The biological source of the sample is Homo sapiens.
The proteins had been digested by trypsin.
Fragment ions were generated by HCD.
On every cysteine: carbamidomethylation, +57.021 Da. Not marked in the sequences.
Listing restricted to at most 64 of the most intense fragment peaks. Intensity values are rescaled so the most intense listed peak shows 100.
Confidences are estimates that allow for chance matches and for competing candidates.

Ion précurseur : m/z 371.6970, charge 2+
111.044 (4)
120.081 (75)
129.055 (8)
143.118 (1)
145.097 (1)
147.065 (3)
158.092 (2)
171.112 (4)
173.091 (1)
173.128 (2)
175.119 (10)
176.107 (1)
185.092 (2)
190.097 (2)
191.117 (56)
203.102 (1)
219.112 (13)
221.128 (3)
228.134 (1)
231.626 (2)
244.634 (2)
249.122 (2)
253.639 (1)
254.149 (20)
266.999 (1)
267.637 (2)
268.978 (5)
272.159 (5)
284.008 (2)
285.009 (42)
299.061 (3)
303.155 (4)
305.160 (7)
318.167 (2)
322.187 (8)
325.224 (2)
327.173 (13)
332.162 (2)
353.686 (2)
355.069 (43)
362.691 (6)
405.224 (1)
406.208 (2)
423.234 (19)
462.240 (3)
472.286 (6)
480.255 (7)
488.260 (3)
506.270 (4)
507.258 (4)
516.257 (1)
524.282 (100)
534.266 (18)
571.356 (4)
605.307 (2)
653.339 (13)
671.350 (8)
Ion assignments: 175.12 (y1 +R), 322.19 (y2 +F), 423.23 (y3 +T), 524.28 (y4 +T), 671.35 (y5 +F), 219.11 (b2 +AF), 158.09 (y1-NH3), 305.16 (y2-NH3), 405.22 (y3-H2O), 406.21 (y3-NH3), 506.27 (y4-H2O), 507.26 (y4-NH3), 253.64 (y4-H2O++), 653.34 (y5-H2O), 327.17 (y5-H2O++), 191.12 (a2), 362.69 (precursor-H2O++), 185.09 (int(TT-H2O)), 203.10 (int(TT)), 221.13 (int(FT-CO)), 249.12 (int(FT)), 120.08 (imm. F)
Top hit: AFTTFR
Est. probability: 99%
Mods: none | Formula: C35H51N9O9 | Monoisotopic mass: 741.3810 Da | Precursor mass error: -2.1 ppm